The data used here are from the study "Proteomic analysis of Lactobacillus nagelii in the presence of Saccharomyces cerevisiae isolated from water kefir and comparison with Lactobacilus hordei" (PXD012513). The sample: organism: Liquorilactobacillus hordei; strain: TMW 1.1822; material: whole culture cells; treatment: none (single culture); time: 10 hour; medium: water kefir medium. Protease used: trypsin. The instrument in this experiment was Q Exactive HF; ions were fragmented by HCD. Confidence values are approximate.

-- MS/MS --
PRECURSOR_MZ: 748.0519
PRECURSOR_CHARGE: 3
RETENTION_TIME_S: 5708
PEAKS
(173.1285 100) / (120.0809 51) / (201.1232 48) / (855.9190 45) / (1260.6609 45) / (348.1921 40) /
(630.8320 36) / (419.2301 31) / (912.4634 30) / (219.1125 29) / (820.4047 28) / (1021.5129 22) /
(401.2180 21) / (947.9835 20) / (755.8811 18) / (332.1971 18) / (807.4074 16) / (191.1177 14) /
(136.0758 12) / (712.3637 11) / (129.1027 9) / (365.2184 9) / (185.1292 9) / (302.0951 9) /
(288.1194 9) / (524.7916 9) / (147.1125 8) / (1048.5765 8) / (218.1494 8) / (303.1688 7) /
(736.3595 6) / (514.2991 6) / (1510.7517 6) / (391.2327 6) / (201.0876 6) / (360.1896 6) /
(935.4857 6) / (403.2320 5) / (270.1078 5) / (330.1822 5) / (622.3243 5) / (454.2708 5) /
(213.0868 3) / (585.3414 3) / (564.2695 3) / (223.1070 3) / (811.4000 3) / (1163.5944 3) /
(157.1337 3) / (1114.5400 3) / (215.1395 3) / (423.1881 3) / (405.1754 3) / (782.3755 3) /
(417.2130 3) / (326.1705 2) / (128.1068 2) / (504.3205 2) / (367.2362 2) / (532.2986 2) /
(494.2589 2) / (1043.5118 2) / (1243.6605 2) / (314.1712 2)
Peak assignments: 147.1125 = y1 +K, 218.1494 = y2 +A, 365.2184 = y3 +F, 494.2589 = y4 +E, 622.3243 = y5 +Q, 736.3595 = y6 +N, 807.4074 = y7 +A, 935.4857 = y8 +K, 1048.5765 = y9 +L, 524.7916 = y9²⁺, 1163.5944 = y10 +D, 1260.6609 = y11 +P, 630.8320 = y11²⁺, 712.3637 = y12²⁺ +Y, 1510.7517 = y13 +S, 755.8811 = y13²⁺, 820.4047 = y14²⁺ +E, 855.9190 = y15²⁺ +A, 912.4634 = y16²⁺ +L, 947.9835 = y17²⁺ +A, 1021.5129 = y18²⁺ +F, 201.1232 = b2 +SI, 348.1921 = b3 +F, 419.2301 = b4 +A, 129.1027 = y1-H2O, 811.4000 = y14-H2O²⁺, 330.1822 = b3-H2O, 401.2180 = b4-H2O, 514.2991 = b5-H2O, 585.3414 = b6-H2O, 173.1285 = a2, 391.2327 = a4, 157.1337 = internal-AL-CO, 185.1292 = internal-AL, 191.1177 = internal-FA-CO, 201.0876 = internal-AE, 213.0868 = internal-PD, 219.1125 = internal-FA, 270.1078 = internal-AES-H2O, 288.1194 = internal-AES, 314.1712 = internal-LAE, 326.1705 = internal-PDL, 332.1971 = internal-IFA, 403.2320 = internal-FALA, 405.1754 = internal-QEF, 120.0809 = F immonium, 136.0758 = Y immonium
Call: SIFALAESYPDLKANQEFAK
Reliability: 0.99
Mods: none; Formula: C103H156N24O32; Calculated monoisotopic mass: 2241.1317 Da; Backbone bonds with an ion: 18 of 19; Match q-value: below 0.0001; Taxon: Liquorilactobacillus hordei